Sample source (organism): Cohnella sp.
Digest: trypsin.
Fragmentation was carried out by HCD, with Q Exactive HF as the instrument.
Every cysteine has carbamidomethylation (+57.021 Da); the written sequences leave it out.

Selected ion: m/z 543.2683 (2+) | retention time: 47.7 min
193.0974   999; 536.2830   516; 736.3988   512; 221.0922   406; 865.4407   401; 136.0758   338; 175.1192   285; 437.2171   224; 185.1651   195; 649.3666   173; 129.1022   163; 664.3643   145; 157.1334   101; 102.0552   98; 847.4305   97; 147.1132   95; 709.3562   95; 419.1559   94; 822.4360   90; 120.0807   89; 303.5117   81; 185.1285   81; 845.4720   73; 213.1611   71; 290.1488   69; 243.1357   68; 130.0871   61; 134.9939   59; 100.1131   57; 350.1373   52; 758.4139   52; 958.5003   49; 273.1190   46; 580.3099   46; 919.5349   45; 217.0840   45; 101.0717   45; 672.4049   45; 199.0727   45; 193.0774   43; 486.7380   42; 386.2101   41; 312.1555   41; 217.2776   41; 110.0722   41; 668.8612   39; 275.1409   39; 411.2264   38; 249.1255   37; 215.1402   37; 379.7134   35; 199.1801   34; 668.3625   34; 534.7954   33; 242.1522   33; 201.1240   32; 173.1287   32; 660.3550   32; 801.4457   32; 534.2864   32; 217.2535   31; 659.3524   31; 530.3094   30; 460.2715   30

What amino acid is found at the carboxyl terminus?
R = arginine.

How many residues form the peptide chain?
Peptide length = 9 residues.

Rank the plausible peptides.
1) GYESIVFDR (prob. 0.99)

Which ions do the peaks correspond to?
102.0552 → imm E
120.0807 → imm F
136.0758 → imm Y
173.1287 → internal-SI-CO
175.1192 → y(1)
185.1651 → internal-IV-CO
193.0974 → a(2)
199.0727 → internal-ES-H2O
201.1240 → internal-SI
213.1611 → internal-IV
217.0840 → internal-ES
221.0922 → b(2)
273.1190 → y(2)-NH3
290.1488 → y(2)
350.1373 → b(3)
419.1559 → b(4)-H2O
437.2171 → y(3)
536.2830 → y(4)
649.3666 → y(5)
736.3988 → y(6)
847.4305 → y(7)-H2O
865.4407 → y(7)